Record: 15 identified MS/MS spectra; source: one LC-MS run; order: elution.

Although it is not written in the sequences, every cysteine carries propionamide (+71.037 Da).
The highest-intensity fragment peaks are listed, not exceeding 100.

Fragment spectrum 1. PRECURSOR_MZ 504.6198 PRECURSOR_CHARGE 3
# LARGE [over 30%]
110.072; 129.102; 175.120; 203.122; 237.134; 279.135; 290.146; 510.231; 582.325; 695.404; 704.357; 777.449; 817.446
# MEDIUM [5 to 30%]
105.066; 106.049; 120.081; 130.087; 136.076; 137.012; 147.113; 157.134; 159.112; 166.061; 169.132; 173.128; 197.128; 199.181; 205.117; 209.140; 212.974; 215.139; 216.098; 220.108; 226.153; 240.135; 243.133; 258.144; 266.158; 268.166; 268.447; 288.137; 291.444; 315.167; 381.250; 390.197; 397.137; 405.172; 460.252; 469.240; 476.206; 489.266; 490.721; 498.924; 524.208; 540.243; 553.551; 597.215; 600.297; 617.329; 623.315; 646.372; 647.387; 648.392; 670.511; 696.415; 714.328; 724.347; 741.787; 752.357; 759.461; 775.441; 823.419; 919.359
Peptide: KGEPGLLISQVNEK - 99%
Share of listed intensity explained: 34%; Observed mass: 1510.838 Da; Order not shown by the fragments: K1-E3, P4-G5, N12-E13
Peak assignments:
- y6, 704.357
- b7, 695.404
- y1-H2O, 129.102
- b6, 582.325
- y7, 817.446
- y4, 489.266
- y3, 390.197
- y1, 147.113
- b3, 315.167
- y5, 617.329
- y1-NH3, 130.087
- y2-H2O, 258.144
- y5-NH3, 600.297
- b5, 469.240
- internal-PGLL, 381.250
- internal-PGL, 268.166

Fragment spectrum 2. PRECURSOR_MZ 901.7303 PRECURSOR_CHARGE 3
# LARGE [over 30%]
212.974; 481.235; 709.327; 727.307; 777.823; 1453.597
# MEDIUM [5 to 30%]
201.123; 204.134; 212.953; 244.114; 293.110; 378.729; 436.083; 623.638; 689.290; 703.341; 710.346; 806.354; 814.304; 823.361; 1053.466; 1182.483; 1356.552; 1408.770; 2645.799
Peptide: EVYEGEVTELTPCETENPMGGYGK - 90%
Share of listed intensity explained: 68%; Observed mass: 2702.169 Da; Order not shown by the fragments: E1-V7, T8-L10, T15-E16, P18-M19, G20-Y22, G23-K24
Peak assignments:
- y13 2+, 727.307
- y13, 1453.597
- y7, 709.327
- y14 2+, 777.823
- y5, 481.235
- y10, 1053.466
- a2, 201.123
- y11, 1182.483
- y12, 1356.552
- y8, 823.361
- b7, 806.354
- internal-YE, 293.110
- b6-H2O, 689.290
- y2, 204.134

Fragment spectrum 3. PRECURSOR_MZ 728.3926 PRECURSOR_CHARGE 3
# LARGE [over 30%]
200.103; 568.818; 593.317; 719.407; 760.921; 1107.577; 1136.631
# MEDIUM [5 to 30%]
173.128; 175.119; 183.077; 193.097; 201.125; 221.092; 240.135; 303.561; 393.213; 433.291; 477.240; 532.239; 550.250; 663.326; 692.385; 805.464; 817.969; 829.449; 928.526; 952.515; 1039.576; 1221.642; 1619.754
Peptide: LSGYELPSSLPPHLVPPSHR - 90%
Share of listed intensity explained: 62%; Observed mass: 2182.156 Da; Order not shown by the fragments: L1-S2, G3-E5, P7-L10, P12-H13, P16-H19
Peak assignments:
- y14 2+, 760.921
- y10 2+, 568.818
- y5, 593.317
- y10, 1136.631
- b3-H2O, 240.135
- y6, 692.385
- y1, 175.119
- y9, 1039.576
- b5, 550.250
- b5-H2O, 532.239
- a2, 173.128
- y7, 805.464
- b6, 663.326
- b2, 201.125
- internal-GY-CO, 193.097
- internal-GY, 221.092

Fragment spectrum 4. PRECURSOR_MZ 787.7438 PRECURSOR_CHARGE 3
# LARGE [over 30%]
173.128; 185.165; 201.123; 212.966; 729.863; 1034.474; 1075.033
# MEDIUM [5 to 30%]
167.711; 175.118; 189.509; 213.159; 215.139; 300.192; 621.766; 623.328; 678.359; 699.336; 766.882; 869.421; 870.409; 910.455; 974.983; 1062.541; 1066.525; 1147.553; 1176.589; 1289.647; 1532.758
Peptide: VLSLESSINELNSQLNESKEK - 90%
Share of listed intensity explained: 52%; Observed mass: 2360.210 Da; Order not shown by the fragments: V1-L2, S6-I8, N9-L11, S13-K21
Peak assignments:
- a2, 185.165
- y19 2+, 1075.033
- internal-LS, 201.123
- internal-LS-CO, 173.128
- b2, 213.159
- y17 2+, 974.983
- y19-NH3 2+, 1066.525
- y13 2+, 766.882
- y13, 1532.758
- y9, 1062.541
- y10, 1176.589
- y16 2+, 910.455
- b3, 300.192

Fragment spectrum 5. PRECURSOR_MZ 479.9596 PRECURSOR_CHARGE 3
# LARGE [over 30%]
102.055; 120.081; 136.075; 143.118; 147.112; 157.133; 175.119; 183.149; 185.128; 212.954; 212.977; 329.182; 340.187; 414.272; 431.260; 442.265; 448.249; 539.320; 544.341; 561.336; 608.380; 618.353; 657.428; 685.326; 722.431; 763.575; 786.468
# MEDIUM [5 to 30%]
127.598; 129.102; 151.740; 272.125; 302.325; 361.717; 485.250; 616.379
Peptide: LASGIPIELLGNIK - 99%
Share of listed intensity explained: 44%; Observed mass: 1436.857 Da; Order not shown by the fragments: L1-A2, S3-G4, G11-I13
Peak assignments:
- y4, 431.260
- y6, 657.428
- y5, 544.341
- b5, 442.265
- y7, 786.468
- internal-PIE, 340.187
- immonium E, 102.055
- a2, 157.133
- b4, 329.182
- a5, 414.272
- b6, 539.320
- b2, 185.128
- y1, 147.112
- y1-H2O, 129.102

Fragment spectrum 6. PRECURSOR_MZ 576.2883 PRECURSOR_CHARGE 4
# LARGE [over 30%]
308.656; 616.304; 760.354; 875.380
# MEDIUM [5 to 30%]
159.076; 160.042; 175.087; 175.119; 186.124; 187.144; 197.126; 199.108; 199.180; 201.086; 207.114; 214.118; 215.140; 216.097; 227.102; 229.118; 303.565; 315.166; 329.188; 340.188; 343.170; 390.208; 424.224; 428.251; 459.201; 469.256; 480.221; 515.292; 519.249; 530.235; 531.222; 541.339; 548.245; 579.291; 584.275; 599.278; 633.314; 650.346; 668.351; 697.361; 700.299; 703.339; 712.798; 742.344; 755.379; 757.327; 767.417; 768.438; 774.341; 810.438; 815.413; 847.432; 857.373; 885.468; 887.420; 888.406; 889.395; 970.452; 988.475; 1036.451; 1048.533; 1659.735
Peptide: AGASFNPELLTNVLDGSPENTR - 99%
Share of listed intensity explained: 68%; Observed mass: 2301.124 Da; Order not shown by the fragments: A1-N6, P7-E8, L10-V13, N20-T21
Peak assignments:
- y5, 616.304
- y8, 875.380
- y5 2+, 308.656
- y7, 760.354
- internal-TN, 216.097
- y9, 988.475
- internal-PE, 227.102
- y4, 519.249
- b6, 548.245
- y3, 390.208
- y1, 175.119
- b9, 887.420
- y8-H2O, 857.373
- y6, 703.339
- internal-TNV, 315.166
- b8, 774.341
- y9-H2O, 970.452
- internal-PEL, 340.188
- internal-LD, 229.118
- internal-PE-CO, 199.108
- internal-AS, 159.076
- b8-NH3, 757.327
- b6-H2O, 530.235
- internal-LTNV, 428.251
- y5-NH3, 599.278
- y6-H2O 2+, 343.170
- y7-H2O, 742.344
- internal-NV-CO, 186.124
- internal-NV, 214.118
- internal-LT, 215.140
- internal-LT-CO, 187.144
- b6-NH3, 531.222

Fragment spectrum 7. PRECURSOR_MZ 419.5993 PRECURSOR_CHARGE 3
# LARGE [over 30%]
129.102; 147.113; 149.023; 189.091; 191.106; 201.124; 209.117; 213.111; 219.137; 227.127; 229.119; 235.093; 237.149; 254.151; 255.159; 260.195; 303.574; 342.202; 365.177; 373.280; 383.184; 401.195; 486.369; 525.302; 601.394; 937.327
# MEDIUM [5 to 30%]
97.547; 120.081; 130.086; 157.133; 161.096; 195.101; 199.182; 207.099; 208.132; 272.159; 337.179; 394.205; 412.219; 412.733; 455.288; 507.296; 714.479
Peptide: LGTLSALDILIK - 99%
Share of listed intensity explained: 35%; Observed mass: 1255.776 Da; Order not shown by the fragments: L1-T3, L4-A6
Peak assignments:
- internal-LDI, 342.202
- y5, 601.394
- y1, 147.113
- y2, 260.195
- b3-H2O, 254.151
- y3, 373.280
- y4, 486.369
- b6-H2O, 525.302
- y1-H2O, 129.102
- y6, 714.479
- internal-LDIL, 455.288
- b3, 272.159
- y1-NH3, 130.086

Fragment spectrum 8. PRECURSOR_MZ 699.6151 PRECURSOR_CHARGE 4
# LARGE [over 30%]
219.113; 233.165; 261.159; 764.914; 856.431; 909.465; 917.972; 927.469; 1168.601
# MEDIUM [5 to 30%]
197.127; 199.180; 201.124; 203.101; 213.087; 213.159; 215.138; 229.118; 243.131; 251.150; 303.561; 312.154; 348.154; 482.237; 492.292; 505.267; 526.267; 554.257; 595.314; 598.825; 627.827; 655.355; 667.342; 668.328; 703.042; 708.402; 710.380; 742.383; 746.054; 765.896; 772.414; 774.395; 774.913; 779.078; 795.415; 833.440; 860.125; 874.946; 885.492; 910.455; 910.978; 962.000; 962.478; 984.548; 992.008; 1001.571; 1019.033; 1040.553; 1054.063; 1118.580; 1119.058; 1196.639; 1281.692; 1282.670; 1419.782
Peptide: AFEIVEALQEHPRDPNQILIGYSR - 90%
Share of listed intensity explained: 22%; Observed mass: 2794.431 Da; Order not shown by the fragments: A1-F2, A7-L8, Q9-E10, P12-I18, G21-R24
Peak assignments:
- b2, 219.113
- y13 2+, 764.914
- y19 2+, 1118.580
- y20 3+, 779.078
- y16 2+, 962.000
- y5, 595.314
- b3, 348.154
- y19 3+, 746.054
- y6, 708.402
- b7-H2O, 742.383
- y14 2+, 833.440
- y18 2+, 1054.063
- y4, 482.237
- y18 3+, 703.042

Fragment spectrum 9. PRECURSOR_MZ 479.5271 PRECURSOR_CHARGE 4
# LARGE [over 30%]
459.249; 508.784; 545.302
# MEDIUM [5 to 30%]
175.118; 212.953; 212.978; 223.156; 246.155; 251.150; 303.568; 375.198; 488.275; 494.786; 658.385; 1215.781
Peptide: GRPLHELNVLQLGLEAR - 99%
Share of listed intensity explained: 77%; Observed mass: 1914.079 Da; Order not shown by the fragments: G1-N8, L10-Q11
Peak assignments:
- b9 2+, 508.784
- b8 2+, 459.249
- y5, 545.302
- y6, 658.385
- y3, 375.198
- y2, 246.155
- y1, 175.118
- y4, 488.275
- internal-LH-CO, 223.156
- internal-LH, 251.150

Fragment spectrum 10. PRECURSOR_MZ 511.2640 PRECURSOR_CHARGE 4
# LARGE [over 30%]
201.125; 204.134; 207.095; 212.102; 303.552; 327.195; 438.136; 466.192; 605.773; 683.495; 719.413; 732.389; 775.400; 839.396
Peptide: FKLDLDFPNLPYLM[+15.9949]DGK - 90%
Share of listed intensity explained: 46%; Observed mass: 2041.027 Da; Order not shown by the fragments: F1-D6, F7-L10, P11-L13, M14-D15, G16-K17
Peak assignments:
- y7, 839.396
- b6, 732.389
- y4, 466.192
- y2, 204.134
- y7-CH4SO, 775.400

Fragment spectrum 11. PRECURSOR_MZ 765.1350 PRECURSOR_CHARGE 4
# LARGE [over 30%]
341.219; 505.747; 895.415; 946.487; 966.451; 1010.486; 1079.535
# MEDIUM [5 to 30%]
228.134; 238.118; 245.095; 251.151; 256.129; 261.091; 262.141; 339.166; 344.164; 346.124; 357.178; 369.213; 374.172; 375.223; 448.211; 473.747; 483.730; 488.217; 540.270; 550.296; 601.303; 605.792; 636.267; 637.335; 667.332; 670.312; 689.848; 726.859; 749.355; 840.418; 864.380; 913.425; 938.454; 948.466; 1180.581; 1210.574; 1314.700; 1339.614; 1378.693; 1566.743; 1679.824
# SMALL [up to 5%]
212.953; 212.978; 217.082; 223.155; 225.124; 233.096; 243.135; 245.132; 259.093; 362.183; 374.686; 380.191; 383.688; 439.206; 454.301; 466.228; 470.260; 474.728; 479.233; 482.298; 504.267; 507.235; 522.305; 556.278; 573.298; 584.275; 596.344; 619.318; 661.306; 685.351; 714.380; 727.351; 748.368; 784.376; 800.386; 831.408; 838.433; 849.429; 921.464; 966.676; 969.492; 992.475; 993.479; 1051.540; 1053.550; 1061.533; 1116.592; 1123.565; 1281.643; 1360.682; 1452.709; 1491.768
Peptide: HLEGLSEEAIMELNLPTGIPM[+15.9949]VYELDK - 99%
Share of listed intensity explained: 91%; Observed mass: 3056.511 Da; Order not shown by the fragments: H1-L2, G4-L5, M21-V22, D26-K27
Peak assignments:
- y8, 1010.486
- y8 2+, 505.747
- b9, 966.451
- b10, 1079.535
- y8-CH4SO, 946.487
- b8, 895.415
- internal-LNL, 341.219
- b9 2+, 483.730
- y12, 1378.693
- y12 2+, 689.848
- internal-ME, 261.091
- internal-PTG, 256.129
- internal-LPTG, 369.213
- b5, 550.296
- internal-PTG-H2O, 238.118
- b8 2+, 448.211
- b12, 1339.614
- internal-LN, 228.134
- y5, 667.332
- internal-PM[+15.9949], 245.095
- b15 2+, 840.418
- y12-CH4SO, 1314.700
- internal-MELN, 488.217
- y8-CH4SO 2+, 473.747
- internal-ELN, 357.178
- b10 2+, 540.270
- b11, 1210.574
- b15, 1679.824
- b12 2+, 670.312
- b11 2+, 605.792
- b6, 637.335
- internal-IME, 374.172
- internal-ELN-H2O, 339.166
- y7, 913.425
- internal-PM[+15.9949]VYE, 636.267
- y2, 262.141
- internal-PM[+15.9949]V, 344.164
- y3, 375.223
- b14, 1566.743
- y10, 1180.581
- a9, 938.454
- internal-PM[+15.9949]VYEL, 749.355
- b13 2+, 726.859
- b2, 251.151
- internal-SEE, 346.124
- y4, 504.267
- b6-H2O, 619.318
- b7-H2O, 748.368
- y11, 1281.643
- y12-H2O, 1360.682
- internal-EE, 259.093
- b7-H2O 2+, 374.686
- y7-CH4SO, 849.429
- b10-H2O, 1061.533
- y10-CH4SO, 1116.592
- internal-IM, 245.132
- a10, 1051.540
- internal-ME-CO, 233.096
- b13, 1452.709
- b3-H2O, 362.183
- internal-LE-H2O, 225.124
- a2, 223.155
- b9-H2O 2+, 474.728
- internal-SE, 217.082
- y9, 1123.565
- b7 2+, 383.688
- internal-ELNL, 470.260
- a5, 522.305
- b15-H2O 2+, 831.408
- internal-LE, 243.135
- b12-H2O 2+, 661.306
- b8-H2O 2+, 439.206
- y8-H2O M+1, 993.479
- b3, 380.191
- y8-H2O, 992.475
- y13, 1491.768

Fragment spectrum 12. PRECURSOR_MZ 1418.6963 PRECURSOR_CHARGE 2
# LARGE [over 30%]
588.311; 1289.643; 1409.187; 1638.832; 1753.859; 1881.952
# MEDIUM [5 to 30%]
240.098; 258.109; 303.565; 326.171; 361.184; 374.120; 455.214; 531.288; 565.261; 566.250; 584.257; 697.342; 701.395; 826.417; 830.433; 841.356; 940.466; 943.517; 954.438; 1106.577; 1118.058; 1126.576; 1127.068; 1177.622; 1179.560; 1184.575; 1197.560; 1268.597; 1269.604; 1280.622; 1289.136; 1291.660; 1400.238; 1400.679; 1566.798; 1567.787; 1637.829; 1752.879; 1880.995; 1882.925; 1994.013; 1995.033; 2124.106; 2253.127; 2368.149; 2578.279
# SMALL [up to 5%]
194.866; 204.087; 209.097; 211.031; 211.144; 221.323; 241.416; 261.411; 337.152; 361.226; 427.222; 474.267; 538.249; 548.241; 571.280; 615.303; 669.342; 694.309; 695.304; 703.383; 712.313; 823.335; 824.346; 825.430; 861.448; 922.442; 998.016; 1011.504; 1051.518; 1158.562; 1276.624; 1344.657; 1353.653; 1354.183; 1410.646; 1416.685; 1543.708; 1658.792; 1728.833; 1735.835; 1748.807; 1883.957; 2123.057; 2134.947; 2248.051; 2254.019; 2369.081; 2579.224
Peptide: EIPLDKEMQDAFQNAYLELGGLGER - 99%
Share of listed intensity explained: 31%; Observed mass: 2835.378 Da; Order not shown by the fragments: I2-E7, M8-Q9, F12-Q13, G23-R25
Peak assignments:
- y15 M+1, 1638.832
- y6, 588.311
- y7, 701.395
- y16, 1752.879
- internal-PLD, 326.171
- y8, 830.433
- y15, 1637.829
- y9, 943.517
- y10, 1106.577
- y12, 1291.660
- y14, 1566.798
- y3, 361.184
- y11, 1177.622
- y5, 531.288
- y23-NH3 2+, 1289.136
- b7, 825.430
- y4, 474.267
- y24 2+, 1354.183
- y16-NH3, 1735.835
- y6-NH3, 571.280

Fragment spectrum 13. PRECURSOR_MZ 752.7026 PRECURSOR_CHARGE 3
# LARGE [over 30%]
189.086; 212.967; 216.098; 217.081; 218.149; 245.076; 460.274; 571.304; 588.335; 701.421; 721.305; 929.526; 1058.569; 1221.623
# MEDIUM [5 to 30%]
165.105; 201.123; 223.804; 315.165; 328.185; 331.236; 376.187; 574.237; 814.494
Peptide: SEEDLFSQVYEDLIQELAK - 99%
Share of listed intensity explained: 87%; Observed mass: 2255.086 Da; Order not shown by the fragments: S1-E2, E3-L5, S7-V9, A18-K19
Peak assignments:
- y10, 1221.623
- y6, 701.421
- y9, 1058.569
- y5, 588.335
- y8, 929.526
- a2, 189.086
- y4, 460.274
- internal-SQ, 216.098
- y2, 218.149
- b6, 721.305
- b2, 217.081
- internal-ED, 245.076
- y5-NH3, 571.304
- y7, 814.494
- y2-NH3, 201.123
- b5, 574.237
- y3, 331.236
- internal-SQV, 315.165
- internal-DLF, 376.187

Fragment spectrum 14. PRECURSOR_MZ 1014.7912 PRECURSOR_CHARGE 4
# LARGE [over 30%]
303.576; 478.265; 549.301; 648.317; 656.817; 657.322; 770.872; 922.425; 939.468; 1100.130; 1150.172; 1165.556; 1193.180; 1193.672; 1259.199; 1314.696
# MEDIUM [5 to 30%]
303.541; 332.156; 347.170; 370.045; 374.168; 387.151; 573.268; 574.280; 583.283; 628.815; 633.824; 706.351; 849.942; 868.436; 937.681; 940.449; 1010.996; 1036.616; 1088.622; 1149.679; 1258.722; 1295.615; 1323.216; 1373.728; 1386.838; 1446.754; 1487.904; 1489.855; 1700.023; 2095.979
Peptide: QFAAIHAEAPEFVEMSVEQEILVTGIKVVDLLAPYAK - 90%
Share of listed intensity explained: 70%; Observed mass: 4055.136 Da; Order not shown by the fragments: Q1-A3, A4-E8, P10-E11, E18-I21, L22-T24, G25-K27, V28-L32, P34-K37
Peak assignments:
- y4, 478.265
- y20 2+, 1100.130
- y22 2+ M+1, 1193.672
- b9, 939.468
- y21 2+ M+1, 1150.172
- b14 2+, 770.872
- b12 2+ M+1, 657.322
- b12 2+, 656.817
- y22 2+, 1193.180
- b9-NH3, 922.425
- y5, 549.301
- b11, 1165.556
- y24-NH3 2+, 1314.696
- b13 2+, 706.351
- internal-PEF, 374.168
- y24 2+, 1323.216
- y23 2+, 1258.722
- y16, 1700.023
- b12-NH3, 1295.615
- y21 2+, 1149.679
- y10, 1088.622
- b11-H2O 2+, 574.280
- b11 2+, 583.283
- internal-APY, 332.156
- y13, 1386.838
- b3, 347.170
- internal-EQE, 387.151
- b8, 868.436

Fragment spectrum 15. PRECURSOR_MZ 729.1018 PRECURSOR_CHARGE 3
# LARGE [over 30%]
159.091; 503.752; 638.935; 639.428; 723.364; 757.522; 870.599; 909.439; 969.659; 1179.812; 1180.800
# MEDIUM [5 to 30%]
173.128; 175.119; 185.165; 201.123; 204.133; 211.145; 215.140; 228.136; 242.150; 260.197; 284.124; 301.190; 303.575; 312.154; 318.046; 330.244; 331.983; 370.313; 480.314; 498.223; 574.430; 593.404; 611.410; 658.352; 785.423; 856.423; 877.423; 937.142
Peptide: KPADPVDWPPLVLGLLTLLK - 90%
Share of listed intensity explained: 64%; Observed mass: 2184.284 Da; Order not shown by the fragments: K1-D7, P10-L11, G14-L18, L19-K20
Peak assignments:
- b8, 909.439
- y11, 1179.812
- y7, 757.522
- y12 2+, 638.935
- y8, 870.599
- immonium W, 159.091
- b7, 723.364
- b9 2+, 503.752
- y9, 969.659
- y2, 260.197
- internal-PAD, 284.124
- internal-PLVLG, 480.314
- internal-DPV, 312.154
- b12 2+, 658.352
- internal-PL, 211.145
- internal-PLVLGL, 593.404
- internal-LT, 215.140

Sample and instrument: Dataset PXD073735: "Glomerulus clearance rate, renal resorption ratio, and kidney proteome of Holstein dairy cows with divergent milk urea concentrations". Organism: Bos taurus. Recorded for this sample: strain: German Holstein; material: kidney cortex and medulla; medium: total mixed ration, 15% crude protein. Enzyme used for proteolysis: trypsin. The mass spectrometer used for acquisition was Q Exactive HF.